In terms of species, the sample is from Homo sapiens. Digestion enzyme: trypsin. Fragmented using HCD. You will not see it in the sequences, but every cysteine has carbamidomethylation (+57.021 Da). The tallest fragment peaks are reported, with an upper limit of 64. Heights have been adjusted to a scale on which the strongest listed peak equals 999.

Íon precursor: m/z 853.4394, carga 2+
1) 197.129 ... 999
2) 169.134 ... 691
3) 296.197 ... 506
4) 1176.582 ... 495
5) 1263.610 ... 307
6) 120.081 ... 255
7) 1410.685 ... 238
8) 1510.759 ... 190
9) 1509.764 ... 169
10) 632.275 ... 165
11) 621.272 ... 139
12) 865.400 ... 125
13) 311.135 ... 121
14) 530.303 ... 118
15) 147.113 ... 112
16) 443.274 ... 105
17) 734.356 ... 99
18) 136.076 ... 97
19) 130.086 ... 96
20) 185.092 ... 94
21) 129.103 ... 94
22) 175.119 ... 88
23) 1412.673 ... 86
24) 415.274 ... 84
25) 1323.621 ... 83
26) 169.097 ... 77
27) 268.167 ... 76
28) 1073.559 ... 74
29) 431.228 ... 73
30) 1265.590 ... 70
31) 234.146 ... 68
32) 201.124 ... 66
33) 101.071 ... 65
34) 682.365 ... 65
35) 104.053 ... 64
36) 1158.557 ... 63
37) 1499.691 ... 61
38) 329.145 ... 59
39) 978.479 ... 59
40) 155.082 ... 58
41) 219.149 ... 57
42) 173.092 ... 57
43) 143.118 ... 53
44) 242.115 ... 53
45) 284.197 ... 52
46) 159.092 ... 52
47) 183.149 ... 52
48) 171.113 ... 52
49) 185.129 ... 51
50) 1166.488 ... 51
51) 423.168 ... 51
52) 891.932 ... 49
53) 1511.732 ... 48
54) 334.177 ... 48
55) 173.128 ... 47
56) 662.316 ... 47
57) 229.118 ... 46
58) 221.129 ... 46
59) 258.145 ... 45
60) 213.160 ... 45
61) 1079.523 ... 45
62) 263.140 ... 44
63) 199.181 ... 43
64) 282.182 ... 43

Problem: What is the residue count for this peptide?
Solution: 15 residues long.

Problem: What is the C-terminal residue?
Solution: Lysine, symbol K.

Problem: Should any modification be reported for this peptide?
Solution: None to report.

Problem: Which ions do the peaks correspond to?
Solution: 147.113 = y1; 621.272 = y5; 734.356 = y6; 865.400 = y7; 978.479 = y8; 1079.523 = y9; 1176.582 = y10; 1263.610 = y11; 1410.685 = y12; 1509.764 = y13; 197.129 = b2; 296.197 = b3; 530.303 = b5; 129.103 = y1-H2O; 130.086 = y1-NH3; 258.145 = y2-H2O; 1158.557 = y10-H2O; 169.134 = a2; 185.092 = int(SP); 334.177 = int(VFS); 431.228 = int(VFSP); 104.053 = immonium M; 120.081 = immonium F; 1510.759 = y13 M+1

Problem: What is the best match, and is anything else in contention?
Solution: PVVFSPTLMLTDEEK
Certainty: 99%